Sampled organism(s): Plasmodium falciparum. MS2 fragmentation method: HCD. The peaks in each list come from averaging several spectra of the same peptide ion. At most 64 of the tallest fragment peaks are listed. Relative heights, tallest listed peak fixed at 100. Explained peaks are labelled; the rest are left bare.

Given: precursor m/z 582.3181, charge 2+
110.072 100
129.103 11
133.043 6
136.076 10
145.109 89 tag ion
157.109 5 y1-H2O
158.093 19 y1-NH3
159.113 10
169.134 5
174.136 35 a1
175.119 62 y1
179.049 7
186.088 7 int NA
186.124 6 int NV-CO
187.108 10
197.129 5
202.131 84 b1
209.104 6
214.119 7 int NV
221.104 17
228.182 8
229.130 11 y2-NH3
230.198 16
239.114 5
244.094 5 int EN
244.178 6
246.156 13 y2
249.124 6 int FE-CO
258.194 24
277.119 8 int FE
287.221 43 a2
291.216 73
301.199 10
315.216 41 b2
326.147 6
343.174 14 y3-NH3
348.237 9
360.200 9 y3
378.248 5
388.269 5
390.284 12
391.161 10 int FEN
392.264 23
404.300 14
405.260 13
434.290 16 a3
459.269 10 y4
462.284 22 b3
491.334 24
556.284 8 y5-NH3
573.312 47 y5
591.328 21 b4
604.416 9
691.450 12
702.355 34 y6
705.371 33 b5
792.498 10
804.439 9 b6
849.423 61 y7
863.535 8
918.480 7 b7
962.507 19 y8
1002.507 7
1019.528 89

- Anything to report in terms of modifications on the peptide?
  Yes, the peptide carries an iTRAQ 4-plex tag on the N-terminus.

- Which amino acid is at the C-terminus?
  Arginine, i.e. R.

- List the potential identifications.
  (itraq4)-GIFENVNAR, very high, 99%

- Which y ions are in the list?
  y1, y2, y3, y4, y5, y6, y7 and y8.

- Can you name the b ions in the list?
  b1, b2, b3, b4, b5, b6 and b7.